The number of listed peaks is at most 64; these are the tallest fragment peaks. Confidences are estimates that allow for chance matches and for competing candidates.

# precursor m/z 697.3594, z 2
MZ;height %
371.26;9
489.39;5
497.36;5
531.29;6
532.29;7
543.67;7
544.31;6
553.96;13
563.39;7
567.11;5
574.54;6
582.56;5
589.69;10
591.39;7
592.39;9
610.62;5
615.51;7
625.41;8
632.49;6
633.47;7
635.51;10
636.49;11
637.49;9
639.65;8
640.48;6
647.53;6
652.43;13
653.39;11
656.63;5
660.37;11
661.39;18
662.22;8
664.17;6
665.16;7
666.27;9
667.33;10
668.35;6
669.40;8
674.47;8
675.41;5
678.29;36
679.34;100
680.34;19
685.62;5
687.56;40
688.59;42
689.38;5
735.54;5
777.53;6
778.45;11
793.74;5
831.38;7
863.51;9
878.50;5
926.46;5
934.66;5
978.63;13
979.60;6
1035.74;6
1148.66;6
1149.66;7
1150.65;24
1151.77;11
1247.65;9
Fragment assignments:
ion	m/z
b4	531.29
y11 2+	553.96
y5	563.39
y6-H2O	660.37
y6-NH3	661.39
y6-NH3 iso1	662.22
y6	678.29
p-H2O 2+	688.59
y7	735.54
b8	831.38
y9	863.51
y10	978.63
y10 iso1	979.60
b11	1148.66
b12	1247.65
Sequences that fit:
1. C[+71.0371]LKDGAGDVAFVK: strong, 90%
Modified residues: propionamide on C1
Elemental formula: C61H100N16O19S
Calculated mass: 1392.7071 Da
Explained intensity: 28%
Protein: Serotransferrin (TF, P02787)
Location: 213-225
Organism: Homo sapiens
Neutral mass: 1392.704 Da
Order not fixed by the main ion series: C1-L2, G5-A6, V9-F11

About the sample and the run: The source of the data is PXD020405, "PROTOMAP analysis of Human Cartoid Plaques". The sample was sourced from Homo sapiens. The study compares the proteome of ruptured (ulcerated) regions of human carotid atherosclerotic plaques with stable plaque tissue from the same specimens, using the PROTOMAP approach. Sample conditions: material: carotid atherosclerotic plaque tissue; clinical group: carotid atherosclerosis; method: SDS-PAGE in-gel tryptic digest, label-free LC-MS/MS; fraction: gel band 6. The protein sample was treated with trypsin for digestion. Ion dissociation was performed by CID. Fragment m/z values are accurate only to about 0.5.